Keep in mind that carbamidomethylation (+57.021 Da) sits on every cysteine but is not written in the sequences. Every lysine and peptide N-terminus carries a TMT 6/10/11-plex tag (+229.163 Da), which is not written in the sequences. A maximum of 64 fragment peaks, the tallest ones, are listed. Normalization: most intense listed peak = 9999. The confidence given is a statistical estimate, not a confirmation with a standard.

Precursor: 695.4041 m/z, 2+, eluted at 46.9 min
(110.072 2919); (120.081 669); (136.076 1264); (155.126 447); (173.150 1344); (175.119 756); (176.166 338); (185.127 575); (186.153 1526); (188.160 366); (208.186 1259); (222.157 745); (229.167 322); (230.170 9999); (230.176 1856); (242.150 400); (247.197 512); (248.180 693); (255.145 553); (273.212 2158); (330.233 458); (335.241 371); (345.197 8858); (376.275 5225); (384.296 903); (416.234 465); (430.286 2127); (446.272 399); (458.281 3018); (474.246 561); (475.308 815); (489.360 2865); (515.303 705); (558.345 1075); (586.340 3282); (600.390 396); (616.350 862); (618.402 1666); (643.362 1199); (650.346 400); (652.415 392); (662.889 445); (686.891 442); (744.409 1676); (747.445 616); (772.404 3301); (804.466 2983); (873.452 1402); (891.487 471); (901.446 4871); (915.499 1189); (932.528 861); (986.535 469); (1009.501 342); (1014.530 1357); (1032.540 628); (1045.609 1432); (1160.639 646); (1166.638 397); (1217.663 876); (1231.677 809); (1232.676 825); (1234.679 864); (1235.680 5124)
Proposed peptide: DLQGEEIK
Match confidence: very strong
Modified residues: only the fixed ones
Chemical formula: C55[13C]8H106N12[15N]2O20
Share of listed intensity explained: 63%
Bonds covered: 7 of 7
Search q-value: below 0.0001
Observed mass: 1388.794 Da
Order not fixed by the main ion series: none
Explained peaks: [(230.170, "tag ion"), (242.150, "LQ internal"), (345.197, "b1"), (376.275, "y1"), (430.286, "a2"), (458.281, "b2"), (489.360, "y2"), (558.345, "a3"), (586.340, "b3"), (600.390, "y3-18"), (618.402, "y3"), (643.362, "b4"), (686.891, "prec-17^2"), (744.409, "a5"), (747.445, "y4"), (772.404, "b5"), (804.466, "y5"), (873.452, "a6"), (901.446, "b6"), (915.499, "y6-17"), (932.528, "y6"), (986.535, "a7"), (1014.530, "b7"), (1045.609, "y7")]

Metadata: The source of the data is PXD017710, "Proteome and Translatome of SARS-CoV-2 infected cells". The analysed material came from Homo sapiens. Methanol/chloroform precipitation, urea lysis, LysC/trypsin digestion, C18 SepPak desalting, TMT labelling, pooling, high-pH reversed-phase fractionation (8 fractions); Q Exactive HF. The sample: run type: fraction series; material: cells; fraction: 2. The sample was digested using trypsin. Instrument = Q Exactive HF; fragmentation = HCD.